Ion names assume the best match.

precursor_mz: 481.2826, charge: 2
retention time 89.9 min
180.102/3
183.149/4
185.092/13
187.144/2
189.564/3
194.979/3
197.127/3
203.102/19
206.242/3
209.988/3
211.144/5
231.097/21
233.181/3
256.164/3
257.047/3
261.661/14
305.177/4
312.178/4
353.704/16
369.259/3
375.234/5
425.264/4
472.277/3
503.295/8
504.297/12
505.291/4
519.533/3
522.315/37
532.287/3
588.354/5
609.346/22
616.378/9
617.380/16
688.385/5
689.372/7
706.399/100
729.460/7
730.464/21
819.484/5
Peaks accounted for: 706.40 (y5), 353.70 (y5^2+), 689.37 (y5-NH3), 688.39 (b6), 472.28 (prec-H2O^2+), 532.29 (y4-H2O), 256.16 (b3)
Best hit: AIAREFVR
How sure: weak
Other candidates: none
Measured neutral mass: 960.551 Da

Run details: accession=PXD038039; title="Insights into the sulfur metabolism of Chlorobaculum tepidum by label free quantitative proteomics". This one is from Chlorobaculum tepidum TLS. Sample conditions: material: whole cell lysate; time: 40 hours post incubation. Protein cleavage by trypsin. Fragmentation mode: HCD.